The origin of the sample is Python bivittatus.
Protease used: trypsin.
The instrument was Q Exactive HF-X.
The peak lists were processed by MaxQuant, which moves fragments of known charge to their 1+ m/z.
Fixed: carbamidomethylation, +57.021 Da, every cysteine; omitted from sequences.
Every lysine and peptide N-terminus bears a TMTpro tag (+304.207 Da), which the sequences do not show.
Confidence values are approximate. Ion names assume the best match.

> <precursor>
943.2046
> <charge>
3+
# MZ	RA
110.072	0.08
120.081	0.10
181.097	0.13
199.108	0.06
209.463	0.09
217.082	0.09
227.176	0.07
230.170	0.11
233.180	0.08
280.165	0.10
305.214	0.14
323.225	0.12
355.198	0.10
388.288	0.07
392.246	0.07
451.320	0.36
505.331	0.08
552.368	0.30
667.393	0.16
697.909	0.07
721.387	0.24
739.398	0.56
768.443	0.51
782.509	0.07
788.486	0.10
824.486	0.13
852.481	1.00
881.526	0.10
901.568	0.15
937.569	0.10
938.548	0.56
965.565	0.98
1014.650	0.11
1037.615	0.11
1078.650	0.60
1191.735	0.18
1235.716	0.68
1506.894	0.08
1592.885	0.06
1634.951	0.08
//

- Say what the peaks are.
    181.10 internal-PT-18
  199.11 internal-PT
  217.08 internal-TD
  227.18 internal-II
  305.21 tag ion
  355.20 internal-PTVG
  392.25 b1
  451.32 y1
  505.33 b2
  552.37 y2
  667.39 y3
  721.39 b4-18
  739.40 b4
  768.44 y4
  788.49 b5-64
  824.49 a5
  852.48 b5
  881.53 y5
  901.57 b6-64
  937.57 a6
  938.55 y6
  965.57 b6
  1014.65 b7-64
  1037.62 y7
  1078.65 b7
  1191.74 b8
  1235.72 y9
  1592.89 b12

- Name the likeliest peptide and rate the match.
  1. SISM[+15.9949]IILLTDGQPTVGITDTK	0.99

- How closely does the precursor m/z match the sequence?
  The expected m/z is 943.2043, making the error +0.4 ppm.

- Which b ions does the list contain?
  b1, b2, b4, b5, b6, b7, b8 and b12.

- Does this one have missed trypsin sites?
  Missed sites: 0.